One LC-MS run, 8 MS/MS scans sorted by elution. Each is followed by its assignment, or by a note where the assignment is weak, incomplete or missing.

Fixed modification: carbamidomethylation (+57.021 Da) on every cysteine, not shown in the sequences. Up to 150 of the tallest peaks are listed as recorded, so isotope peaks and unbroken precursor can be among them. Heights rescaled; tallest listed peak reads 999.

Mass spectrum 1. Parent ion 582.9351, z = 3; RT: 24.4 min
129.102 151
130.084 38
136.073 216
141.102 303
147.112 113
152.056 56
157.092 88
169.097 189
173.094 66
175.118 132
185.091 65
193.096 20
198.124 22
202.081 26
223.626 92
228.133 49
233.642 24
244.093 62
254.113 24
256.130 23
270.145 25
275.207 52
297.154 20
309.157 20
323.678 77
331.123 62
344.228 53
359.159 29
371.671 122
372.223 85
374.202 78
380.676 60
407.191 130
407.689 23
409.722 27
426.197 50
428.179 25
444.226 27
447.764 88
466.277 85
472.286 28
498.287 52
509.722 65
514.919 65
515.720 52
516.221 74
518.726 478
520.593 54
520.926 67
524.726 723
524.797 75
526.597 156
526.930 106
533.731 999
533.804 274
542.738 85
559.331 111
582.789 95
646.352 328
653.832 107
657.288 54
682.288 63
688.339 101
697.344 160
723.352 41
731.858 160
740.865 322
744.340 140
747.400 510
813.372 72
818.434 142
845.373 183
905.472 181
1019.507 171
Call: APSSSSLNSATSSQS[Phospho]KK
Match probability: 0.85
Other possibilities: APSSSSLNSATSS[Phospho]QSKK, 0.10
The doubt is over which residue is modified.
Elemental formula: C66H116N21O32P | Share of listed intensity explained: 39% | From protein: DnaJ homolog subfamily C member 21 (DNAJC21, Q5F1R6) | Residues whose order the peaks leave open: A1-P2, S4-N8, S9-A10, T11-S12, S13-S15
Fragment ions (best match): 129.102 y1-H2O; 130.084 y1-NH3; 141.102 a2; 147.112 y1; 169.097 b2; 228.133 a3; 256.130 b3; 275.207 y2; 323.678 y6-H3PO4²⁺; 344.228 y3-H3PO4; 374.202 y7-H3PO4²⁺; 409.722 y8-H3PO4²⁺; 472.286 y4-H3PO4; 646.352 y6-H3PO4; 653.832 y13-H3PO4²⁺; 657.288 y5; 697.344 y14-H3PO4²⁺; 740.865 y15-H3PO4²⁺; 744.340 b8; 747.400 y7-H3PO4; 813.372 b9-H2O; 818.434 y8-H3PO4; 845.373 y7; 905.472 y9-H3PO4; 1019.507 y10-H3PO4

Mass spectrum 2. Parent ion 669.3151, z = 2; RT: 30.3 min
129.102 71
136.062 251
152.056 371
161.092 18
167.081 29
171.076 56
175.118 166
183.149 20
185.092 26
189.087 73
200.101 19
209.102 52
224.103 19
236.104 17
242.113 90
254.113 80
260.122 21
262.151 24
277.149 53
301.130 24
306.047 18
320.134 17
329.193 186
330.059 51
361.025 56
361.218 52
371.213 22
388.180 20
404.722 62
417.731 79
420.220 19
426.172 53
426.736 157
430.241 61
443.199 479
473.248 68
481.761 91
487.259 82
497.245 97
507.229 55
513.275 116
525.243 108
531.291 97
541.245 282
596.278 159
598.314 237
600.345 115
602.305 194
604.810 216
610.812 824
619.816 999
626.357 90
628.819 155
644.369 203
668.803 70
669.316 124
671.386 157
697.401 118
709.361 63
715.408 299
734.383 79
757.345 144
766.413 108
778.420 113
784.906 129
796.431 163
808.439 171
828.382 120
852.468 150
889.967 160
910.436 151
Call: TSAQHALTS[Phospho]VSR
Match probability: 0.90
Other possibilities: TSAQHALT[Phospho]SVSR, 0.05
The doubt is over which residue is modified.
Elemental formula: C51H89N18O22P | Share of listed intensity explained: 22% | From protein: C-X-C chemokine receptor type 4 (CXCR4, P61073) | Residues whose order the peaks leave open: T1-S2, T8-S9
Fragment ions (best match): 161.092 a2; 171.076 b2-H2O; 175.118 y1; 189.087 b2; 242.113 b3-H2O; 260.122 b3; 262.151 y2; 361.218 y3; 388.180 b4; 426.736 y8-H3PO4²⁺; 430.241 y4-H3PO4; 497.245 a5; 507.229 b5-H2O; 525.243 b5; 531.291 y5-H3PO4; 596.278 b6; 644.369 y6-H3PO4; 669.316 precursor²⁺; 709.361 b7; 715.408 y7-H3PO4; 852.468 y8-H3PO4

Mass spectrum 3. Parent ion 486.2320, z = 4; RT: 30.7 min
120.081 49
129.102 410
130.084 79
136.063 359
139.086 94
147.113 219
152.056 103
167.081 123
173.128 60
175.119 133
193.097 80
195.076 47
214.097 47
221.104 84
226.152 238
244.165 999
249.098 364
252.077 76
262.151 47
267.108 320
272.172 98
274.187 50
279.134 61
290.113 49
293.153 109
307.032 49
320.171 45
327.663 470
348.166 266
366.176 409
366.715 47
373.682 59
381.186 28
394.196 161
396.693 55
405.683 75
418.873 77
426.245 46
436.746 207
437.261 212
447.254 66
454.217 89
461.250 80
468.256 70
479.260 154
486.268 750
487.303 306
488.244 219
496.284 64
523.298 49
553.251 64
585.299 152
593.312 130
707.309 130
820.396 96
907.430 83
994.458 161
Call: EHVLQSS[Phospho]LSQEHKDPK
Match probability: 0.40
Other possibilities: EHVLQS[Phospho]SLSQEHKDPK, 0.30; EHVLQSSLS[Phospho]QEHKDPK, 0.15
The doubt is over which residue is modified.
From protein: DNA-binding protein RFX5 (RFX5, P48382)
Fragment ions (best match): 129.102 y1-H2O; 130.084 y1-NH3; 147.113 y1; 244.165 y2; 249.098 b2-H2O; 267.108 b2; 348.166 b3-H2O; 366.176 b3; 381.186 internal-HKD; 461.250 b4-H2O; 479.260 b4

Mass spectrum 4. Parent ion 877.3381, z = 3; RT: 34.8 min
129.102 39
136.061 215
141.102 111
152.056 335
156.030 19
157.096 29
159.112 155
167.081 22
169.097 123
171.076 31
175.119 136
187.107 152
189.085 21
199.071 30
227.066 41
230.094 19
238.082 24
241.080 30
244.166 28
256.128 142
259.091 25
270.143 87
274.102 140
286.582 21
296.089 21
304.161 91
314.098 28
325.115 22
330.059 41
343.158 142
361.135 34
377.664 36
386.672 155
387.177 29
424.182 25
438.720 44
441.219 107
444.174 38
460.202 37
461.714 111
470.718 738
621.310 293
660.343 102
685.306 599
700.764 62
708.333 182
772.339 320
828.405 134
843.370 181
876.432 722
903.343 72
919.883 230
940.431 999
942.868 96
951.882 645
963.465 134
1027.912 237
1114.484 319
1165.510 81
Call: VSTGDTS[Phospho]PCGTEEDSSPASPM[Oxidation]HER
Match probability: 0.80
Other possibilities: VSTGDT[Phospho]SPCGTEEDSSPASPM[Oxidation]HER, 0.15
The doubt is over which residue is modified.
From protein: Uncharacterized protein KIAA0930 (KIAA0930, Q6ICG6)
Fragment ions (best match): 159.112 a2; 169.097 b2-H2O; 171.076 internal-ST-H2O; 175.119 y1; 187.107 b2; 189.085 internal-ST; 241.080 internal-EE-H2O; 256.128 internal-SPA; 259.091 internal-EE; 270.143 b3-H2O; 274.102 internal-TGD; 304.161 y2; 343.158 y5²⁺; 361.135 internal-STGD; 377.664 y6-H2O²⁺; 386.672 y6²⁺; 387.177 y6²⁺ isotope; 438.720 y8-CH4SO²⁺; 441.219 y3; 460.202 b5; 461.714 y8-H2O²⁺; 470.718 y8²⁺; 621.310 y5-CH4SO; 685.306 y5; 772.339 y6; 843.370 y7; 876.432 y8-CH4SO; 919.883 y17-CH4SO²⁺; 940.431 y8; 942.868 y17-H2O²⁺; 951.882 y17²⁺; 963.465 y9-CH4SO; 1114.484 y10

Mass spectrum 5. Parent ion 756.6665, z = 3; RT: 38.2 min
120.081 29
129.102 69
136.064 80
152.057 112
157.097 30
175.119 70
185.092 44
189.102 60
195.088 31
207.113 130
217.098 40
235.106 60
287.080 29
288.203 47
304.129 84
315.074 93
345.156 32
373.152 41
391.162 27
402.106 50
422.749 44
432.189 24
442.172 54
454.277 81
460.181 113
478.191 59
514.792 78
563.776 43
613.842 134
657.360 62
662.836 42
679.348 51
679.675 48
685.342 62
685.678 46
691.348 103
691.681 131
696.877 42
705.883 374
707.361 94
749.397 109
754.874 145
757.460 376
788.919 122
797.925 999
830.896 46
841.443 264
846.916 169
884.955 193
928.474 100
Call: S[Phospho]FSSSPSPSPTPSPHRPS[Phospho]IR
Match probability: 0.70
Other possibilities: SFS[Phospho]SSPSPSPTPSPHRPS[Phospho]IR, 0.15; S[Phospho]FSSSPSPSPTPS[Phospho]PHRPSIR, 0.10
The doubt is over which residue is modified.
From protein: Zinc finger CCCH domain-containing protein 18 (ZC3H18, Q86VM9)
Fragment ions (best match): 120.081 imm F; 157.097 internal-SP-CO; 175.119 y1; 185.092 internal-SP; 207.113 internal-FS-CO; 217.098 b2-H3PO4; 235.106 internal-FS; 287.080 a2; 288.203 y2; 304.129 b3-H3PO4; 315.074 b2; 391.162 b4-H3PO4; 402.106 b3; 422.749 y7-H3PO4²⁺; 454.277 y4-H3PO4; 478.191 b5-H3PO4; 514.792 y9-H3PO4²⁺; 563.776 y9²⁺; 613.842 y11-H3PO4²⁺; 657.360 y12-H3PO4²⁺; 662.836 y11²⁺; 705.883 y13-H3PO4²⁺; 749.397 y14-H3PO4²⁺; 754.874 y13²⁺; 797.925 y15-H3PO4²⁺; 841.443 y16-H3PO4²⁺; 846.916 y15²⁺; 884.955 y17-H3PO4²⁺; 928.474 y18-H3PO4²⁺

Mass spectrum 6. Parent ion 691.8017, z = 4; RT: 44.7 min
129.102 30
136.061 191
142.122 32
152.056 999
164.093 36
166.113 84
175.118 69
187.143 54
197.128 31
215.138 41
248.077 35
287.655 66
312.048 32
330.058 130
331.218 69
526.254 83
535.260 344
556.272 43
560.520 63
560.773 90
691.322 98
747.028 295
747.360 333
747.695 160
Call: LTDPHRAPS[Phospho]DTGSLS[Phospho]PPWDQDRR
Match probability: 0.20
Other possibilities: LTDPHRAPSDTGS[Phospho]LS[Phospho]PPWDQDRR, 0.15; LTDPHRAPSDT[Phospho]GSLS[Phospho]PPWDQDRR, 0.10
The doubt is over which residue is modified.
Fragment ions (best match): 166.113 y2²⁺; 175.118 y1; 187.143 a2; 197.128 b2-H2O; 215.138 b2; 287.655 y4²⁺; 331.218 y2; 526.254 y8-H2O²⁺; 535.260 y8²⁺

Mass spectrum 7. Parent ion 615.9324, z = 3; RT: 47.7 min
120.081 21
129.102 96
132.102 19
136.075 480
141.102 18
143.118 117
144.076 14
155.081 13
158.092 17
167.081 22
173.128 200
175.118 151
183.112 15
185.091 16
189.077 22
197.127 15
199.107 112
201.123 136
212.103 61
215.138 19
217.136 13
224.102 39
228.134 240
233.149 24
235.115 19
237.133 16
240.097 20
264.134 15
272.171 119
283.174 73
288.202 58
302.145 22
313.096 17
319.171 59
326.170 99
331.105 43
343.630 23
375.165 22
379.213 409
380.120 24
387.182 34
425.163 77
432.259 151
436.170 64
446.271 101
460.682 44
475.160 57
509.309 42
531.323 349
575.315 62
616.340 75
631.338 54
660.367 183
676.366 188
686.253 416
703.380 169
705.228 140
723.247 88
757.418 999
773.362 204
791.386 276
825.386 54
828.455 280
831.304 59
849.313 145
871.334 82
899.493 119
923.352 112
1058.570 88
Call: TSCGS[Phospho]PNYAAPEVISGR
Match probability: 0.55
Other possibilities: T[Phospho]SCGSPNYAAPEVISGR, 0.25; TS[Phospho]CGSPNYAAPEVISGR, 0.20
The doubt is over which residue is modified.
Fragment ions (best match): 136.075 imm Y; 158.092 y1-NH3; 173.128 internal-IS-CO; 175.118 y1; 183.112 internal-IS-H2O; 201.123 internal-IS; 212.103 internal-PN; 302.145 y3-NH3; 319.171 y3; 326.170 internal-PEV; 331.105 b3-H2O; 375.165 internal-PNY; 379.213 y7²⁺; 432.259 y4; 475.160 b5-H3PO4; 531.323 y5; 660.367 y6; 686.253 b7-H3PO4; 757.418 y7; 828.455 y8; 849.313 b8-H3PO4; 899.493 y9

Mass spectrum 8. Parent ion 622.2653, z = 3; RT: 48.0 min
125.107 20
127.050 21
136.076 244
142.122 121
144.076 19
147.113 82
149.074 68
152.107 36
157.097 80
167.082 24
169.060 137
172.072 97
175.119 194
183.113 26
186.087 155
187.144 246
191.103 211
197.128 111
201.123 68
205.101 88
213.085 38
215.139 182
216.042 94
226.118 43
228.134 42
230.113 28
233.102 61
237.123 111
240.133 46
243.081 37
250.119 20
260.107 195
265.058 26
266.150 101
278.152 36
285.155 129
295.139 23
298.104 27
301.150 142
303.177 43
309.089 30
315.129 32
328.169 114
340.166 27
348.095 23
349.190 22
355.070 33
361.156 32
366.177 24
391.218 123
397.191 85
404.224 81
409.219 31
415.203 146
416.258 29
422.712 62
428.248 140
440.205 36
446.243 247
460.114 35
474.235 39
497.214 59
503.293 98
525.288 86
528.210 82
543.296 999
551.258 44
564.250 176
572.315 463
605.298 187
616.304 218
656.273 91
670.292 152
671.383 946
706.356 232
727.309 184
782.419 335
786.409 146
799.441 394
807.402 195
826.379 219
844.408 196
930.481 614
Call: GQESEY[Phospho]GNITYPPAMK
Match probability: 0.60
Other possibilities: GQES[Phospho]EYGNITYPPAMK, 0.40
The doubt is over which residue is modified.
From protein: Tyrosine-protein phosphatase non-receptor type 6 (PTPN6, P29350)
Fragment ions (best match): 136.076 imm Y; 147.113 y1; 169.060 b2-NH3; 186.087 b2; 216.042 imm Y(ph); 266.150 internal-PPA; 278.152 y2; 285.155 internal-GNI; 298.104 b3-NH3; 315.129 b3; 349.190 y3; 397.191 internal-PPAM; 446.243 y4; 460.114 internal-SEY[Phospho]; 543.296 y5; 706.356 y6; 807.402 y7

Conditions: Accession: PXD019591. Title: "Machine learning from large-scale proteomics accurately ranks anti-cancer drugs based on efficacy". Sample: Homo sapiens. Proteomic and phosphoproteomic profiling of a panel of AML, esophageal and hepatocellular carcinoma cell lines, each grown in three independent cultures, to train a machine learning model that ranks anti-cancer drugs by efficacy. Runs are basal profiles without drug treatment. Experimental condition: material: cancer cell line. Protease: trypsin. Instrument | Q Exactive Plus.